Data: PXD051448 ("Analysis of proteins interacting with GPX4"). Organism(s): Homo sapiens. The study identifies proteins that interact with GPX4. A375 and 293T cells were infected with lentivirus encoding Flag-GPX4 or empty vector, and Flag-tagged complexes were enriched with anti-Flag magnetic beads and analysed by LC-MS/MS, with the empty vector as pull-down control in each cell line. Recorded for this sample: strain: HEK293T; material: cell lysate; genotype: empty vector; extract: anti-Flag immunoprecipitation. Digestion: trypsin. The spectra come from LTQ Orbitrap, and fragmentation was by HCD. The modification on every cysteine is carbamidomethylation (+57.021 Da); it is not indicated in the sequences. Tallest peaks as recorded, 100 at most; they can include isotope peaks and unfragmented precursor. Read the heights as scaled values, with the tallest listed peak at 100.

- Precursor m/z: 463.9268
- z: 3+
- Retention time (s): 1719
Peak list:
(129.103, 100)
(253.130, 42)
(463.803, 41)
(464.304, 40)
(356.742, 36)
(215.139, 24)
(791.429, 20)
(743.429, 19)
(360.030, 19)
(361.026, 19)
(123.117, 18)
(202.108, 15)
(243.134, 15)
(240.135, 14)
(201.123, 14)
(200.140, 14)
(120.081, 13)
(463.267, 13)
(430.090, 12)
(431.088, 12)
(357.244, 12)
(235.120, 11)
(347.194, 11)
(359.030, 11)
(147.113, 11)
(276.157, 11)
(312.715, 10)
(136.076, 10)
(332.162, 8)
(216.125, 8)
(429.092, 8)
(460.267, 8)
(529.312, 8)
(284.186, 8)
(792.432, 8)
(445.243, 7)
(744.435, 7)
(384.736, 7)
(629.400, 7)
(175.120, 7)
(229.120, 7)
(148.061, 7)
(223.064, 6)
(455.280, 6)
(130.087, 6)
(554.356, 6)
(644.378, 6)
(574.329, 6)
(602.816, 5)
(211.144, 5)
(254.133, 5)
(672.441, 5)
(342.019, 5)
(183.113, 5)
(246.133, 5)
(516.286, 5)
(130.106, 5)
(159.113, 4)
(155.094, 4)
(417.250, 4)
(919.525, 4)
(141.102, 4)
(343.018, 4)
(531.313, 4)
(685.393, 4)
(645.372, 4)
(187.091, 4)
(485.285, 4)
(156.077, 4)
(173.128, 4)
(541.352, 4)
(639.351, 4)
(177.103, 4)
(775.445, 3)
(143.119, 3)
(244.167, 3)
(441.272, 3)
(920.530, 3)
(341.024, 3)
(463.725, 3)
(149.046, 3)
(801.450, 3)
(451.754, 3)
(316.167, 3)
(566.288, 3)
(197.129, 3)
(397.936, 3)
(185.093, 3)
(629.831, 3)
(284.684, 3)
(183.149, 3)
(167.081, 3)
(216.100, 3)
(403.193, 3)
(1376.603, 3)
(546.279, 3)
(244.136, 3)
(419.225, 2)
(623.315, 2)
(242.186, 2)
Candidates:
- IEVEKP[Oxidation]FAIAKE (70%)
Measured neutral mass: 1388.759 Da
Peak assignments: 120.081 [F immonium] | 148.061 [y1] | 215.139 [a2] | 243.134 [b2] | 244.136 [b2 13C] | 276.157 [y2] | 347.194 [y3] | 451.754 [y8-NH3 2+] | 460.267 [y8 2+] | 531.313 [y5] | 574.329 [y10 2+] | 629.831 [y11-H2O 2+] | 791.429 [y7] | 792.432 [y7 13C] | 919.525 [y8] | 920.530 [y8 13C]